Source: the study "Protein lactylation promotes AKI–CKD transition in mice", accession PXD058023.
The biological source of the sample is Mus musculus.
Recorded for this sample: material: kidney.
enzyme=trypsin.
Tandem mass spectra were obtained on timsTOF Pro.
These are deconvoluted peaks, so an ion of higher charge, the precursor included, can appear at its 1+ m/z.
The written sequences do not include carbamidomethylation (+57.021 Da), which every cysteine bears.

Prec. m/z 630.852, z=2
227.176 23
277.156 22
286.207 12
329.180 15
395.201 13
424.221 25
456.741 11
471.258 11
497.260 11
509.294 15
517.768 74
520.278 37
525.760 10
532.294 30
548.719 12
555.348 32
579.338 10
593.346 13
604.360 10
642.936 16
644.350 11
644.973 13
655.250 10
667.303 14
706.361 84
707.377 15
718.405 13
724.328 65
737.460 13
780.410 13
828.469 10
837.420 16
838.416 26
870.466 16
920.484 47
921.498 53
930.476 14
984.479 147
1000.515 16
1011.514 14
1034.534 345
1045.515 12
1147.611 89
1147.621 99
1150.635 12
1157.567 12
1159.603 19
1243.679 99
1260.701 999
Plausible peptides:
- ILNK(hib)WEMLK (prob. 90%)
Modifications: hydroxyisobutyrylation on K4 | Calculated mass: 1259.6948 Da | Intensity explained: 71% | Bonds covered: 6 of 8 | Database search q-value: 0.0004 | Observed mass: 1259.689 Da | Order not fixed by the main ion series: M7-K9
Peak labels:
b(2)+	227.176
y(7)++	517.768
y(4)+	520.278
b(4)+	555.348
y(5)+	706.361
b(6)+	870.466
y(6)+	920.484
b(7)-NH3+	984.479
y(7)+	1034.534
y(8)+	1147.621
p+	1260.701